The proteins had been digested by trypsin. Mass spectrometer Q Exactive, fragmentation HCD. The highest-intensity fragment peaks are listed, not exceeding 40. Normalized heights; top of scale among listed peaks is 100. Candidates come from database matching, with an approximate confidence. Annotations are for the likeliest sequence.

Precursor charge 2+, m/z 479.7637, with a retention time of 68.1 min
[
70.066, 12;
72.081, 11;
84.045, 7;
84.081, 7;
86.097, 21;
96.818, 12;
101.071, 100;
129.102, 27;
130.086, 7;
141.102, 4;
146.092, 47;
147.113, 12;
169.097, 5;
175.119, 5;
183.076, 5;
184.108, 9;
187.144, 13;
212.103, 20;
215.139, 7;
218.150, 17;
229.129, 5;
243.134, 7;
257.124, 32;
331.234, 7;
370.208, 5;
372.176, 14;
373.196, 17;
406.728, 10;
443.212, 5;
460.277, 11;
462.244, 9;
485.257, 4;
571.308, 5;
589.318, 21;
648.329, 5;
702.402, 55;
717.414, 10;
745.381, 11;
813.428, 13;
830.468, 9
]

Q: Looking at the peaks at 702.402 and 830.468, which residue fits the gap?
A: The gap equals 128.066 and corresponds to glutamine (Q), which has a residue mass of 128.059.

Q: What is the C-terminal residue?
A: Lysine, written K.

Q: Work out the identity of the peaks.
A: 147.113 is y1 +K | 218.150 is y2 +A | 331.234 is y3 +I | 460.277 is y4 +E | 589.318 is y5 +E | 702.402 is y6 +L | 830.468 is y7 +Q | 257.124 is b2 +[Carbamidomethyl]-AQ | 370.208 is b3 +L | 129.102 is y1-H2O | 130.086 is y1-NH3 | 571.308 is y5-H2O | 813.428 is y7-NH3 | 406.728 is y7-H2O^2 | 101.071 is a1 | 229.129 is a2 | 215.139 is int LE-CO | 243.134 is int LE | 372.176 is int LEE | 443.212 is int EEIA | 485.257 is int LEEI | 84.045 is immonium E-H2O | 84.081 is immonium K-NH3 | 86.097 is immonium L/I

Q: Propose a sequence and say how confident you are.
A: [Carbamidomethyl]-AQLEEIAK
ID confidence: fairly high

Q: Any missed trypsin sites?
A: None were missed.

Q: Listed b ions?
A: b2 and b3.

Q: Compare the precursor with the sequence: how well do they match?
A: Since the calculated m/z is 479.7638, the error works out to -0.3 ppm.

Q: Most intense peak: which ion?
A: The peak at m/z 101.071 belongs to a1, i.e. the first residue (A), charge 1+, minus CO.